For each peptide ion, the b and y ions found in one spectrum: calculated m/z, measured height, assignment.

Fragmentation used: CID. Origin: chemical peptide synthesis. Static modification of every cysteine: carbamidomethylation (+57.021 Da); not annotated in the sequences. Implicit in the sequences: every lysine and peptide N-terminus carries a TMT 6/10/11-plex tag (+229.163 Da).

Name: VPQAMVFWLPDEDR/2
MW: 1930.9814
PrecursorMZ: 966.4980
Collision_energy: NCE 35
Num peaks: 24
290.1459 2 y2
329.2386 23 b1
419.1885 10 y3
534.2155 1 y4
554.3500 3 b3
625.3871 5 b4
631.2682 19 y5
744.3522 11 y6
756.4276 10 b5
802.3823 7 y13^2
855.4960 12 b6
930.4316 14 y7
1002.5644 11 b7
1077.5000 22 y8
1176.5684 11 y9
1188.6437 13 b8
1301.7278 18 b9
1307.6089 9 y10
1378.6460 7 y11
1506.7046 1 y12
1513.8075 7 b11
1603.7573 100 y13
1642.8501 2 b12
1757.8770 5 b13

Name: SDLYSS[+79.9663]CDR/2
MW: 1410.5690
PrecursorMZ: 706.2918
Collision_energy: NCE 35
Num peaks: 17
290.1459 4 y2
317.2022 5 b1
432.2292 100 b2
434.1388 3 y6^2
450.1765 28 y3
490.6808 3 y7^2
545.3132 24 b3
548.1943 8 y8^2
617.1749 38 y4
708.3766 6 b4
795.4086 11 b5
867.2703 9 y6
962.4070 5 b6
980.3543 39 y7
1095.3812 3 y8
1122.4376 7 b7
1237.4646 24 b8

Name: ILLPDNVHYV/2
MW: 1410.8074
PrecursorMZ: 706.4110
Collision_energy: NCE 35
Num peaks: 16
281.1496 2 y2
343.2543 4 b1
418.2085 10 y3
456.3383 9 b2
478.7455 1 y8^2
566.3398 100 b8^2
569.4224 12 b3
631.3198 6 y5
647.8715 89 b9^2
781.5021 9 b5
843.3995 4 y7
895.5450 7 b6
956.4836 16 y8
994.6135 44 b7
1069.5676 2 y9
1131.6724 2 b8

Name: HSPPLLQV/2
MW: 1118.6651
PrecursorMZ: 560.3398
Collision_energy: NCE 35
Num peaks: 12
246.1448 5 y2
359.2289 3 y3
367.2291 4 b1
381.2290 7 b5^2
437.7710 18 b6^2
454.2611 9 b2
501.8003 100 b7^2
551.3139 30 b3
666.4185 7 y6
753.4505 2 y7
761.4507 11 b5
874.5348 24 b6

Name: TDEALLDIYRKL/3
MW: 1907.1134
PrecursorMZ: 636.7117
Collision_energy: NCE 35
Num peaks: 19
331.2179 2 b1
404.7657 6 y4^2
446.2448 13 b2
461.3078 100 y5^2
489.3598 9 y2
518.8213 3 y6^2
575.2874 8 b3
646.3245 9 b4
667.4239 8 y9^2
710.3877 2 b10^2
731.9452 14 y10^2
759.4086 14 b5
789.4587 4 y11^2
808.5242 1 y4
872.4927 4 b6
921.6083 2 y5
987.5196 41 b7
1036.6353 1 y6
1100.6036 2 b8

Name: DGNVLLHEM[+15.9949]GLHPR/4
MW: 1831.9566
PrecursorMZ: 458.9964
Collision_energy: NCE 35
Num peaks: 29
175.1190 5 y1
205.1190 3 y3^2
272.1717 26 y2
285.8096 3 y7^3
331.4959 26 y8^3
363.6894 6 y6^2
402.2186 6 b2
406.8853 18 y10^3
409.2306 17 y3
428.2107 9 y7^2
439.9081 9 y11^3
489.7821 5 b7^2
496.7402 60 y8^2
496.9295 43 y13^3
516.2615 43 b3
521.2713 35 b12^3
553.2822 100 y9^2
554.3034 32 b8^2
579.3362 8 y5
609.8242 51 y10^2
615.3300 71 b4
627.8211 3 b9^2
656.3318 25 b10^2
659.3585 5 y11^2
712.8739 14 b11^2
726.3716 5 y6
728.4140 23 b5
841.4981 6 b6
855.4141 6 y7

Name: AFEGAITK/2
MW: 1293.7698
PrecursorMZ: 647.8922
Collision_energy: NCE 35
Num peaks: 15
301.2073 56 b1
331.2259 4 y4^2
376.2757 92 y1
448.2757 47 b2
477.3234 3 y2
497.7922 1 y7^2
577.3184 22 b3
590.4075 100 y3
634.3398 3 b4
661.4446 3 y4
705.3769 65 b5
718.4661 2 y5
847.5087 44 y6
919.5087 39 b7
994.5771 73 y7

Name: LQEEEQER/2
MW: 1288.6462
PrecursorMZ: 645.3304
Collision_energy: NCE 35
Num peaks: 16
304.1616 5 y2
343.2543 29 b1
345.6563 2 y5^2
410.1776 2 y6^2
432.2201 51 y3
471.3128 31 b2
474.2069 5 y7^2
561.2627 56 y4
600.3555 76 b3
690.3053 44 y5
729.3980 66 b4
819.3479 21 y6
858.4406 100 b5
947.4065 45 y7
986.4992 50 b6
1115.5417 73 b7

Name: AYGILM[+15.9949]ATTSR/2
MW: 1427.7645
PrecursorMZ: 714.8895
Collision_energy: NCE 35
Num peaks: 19
262.1510 4 y2
301.2073 26 b1
363.1987 4 y3
464.2707 27 b2
483.2579 3 y9^2
521.2921 15 b3
535.2834 11 y5
564.7896 2 y10^2
634.3762 39 b4
682.3188 100 y6
747.4603 25 b5
795.4029 25 y7
894.4957 10 b6
908.4870 5 y8
965.5328 27 b7
1066.5804 11 b8
1128.5718 29 y10
1167.6282 4 b9
1254.6602 5 b10

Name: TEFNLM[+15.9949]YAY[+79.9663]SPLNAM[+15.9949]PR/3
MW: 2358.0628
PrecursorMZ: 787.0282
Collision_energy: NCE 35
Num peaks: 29
272.1717 18 y2
302.6472 1 y5^2
331.2179 6 b1
359.1892 8 y6^2
407.7156 18 y7^2
419.2071 16 y3
451.2317 15 y8^2
460.2605 7 b2
490.2442 21 y4
604.2872 37 y5
607.3289 12 b3
689.7967 87 y11^2
717.3712 17 y6
721.3718 52 b4
763.3144 18 y12^2
814.4240 100 y7
819.8564 5 y13^2
834.4559 39 b5
876.8779 3 y14^2
901.4560 73 y8
950.4121 2 y15^2
981.4913 98 b6
1014.9334 3 y16^2
1144.5546 94 b7
1215.5917 30 b8
1378.5861 8 y11
1458.6213 11 b9
1545.6534 10 b10
1755.7903 1 b12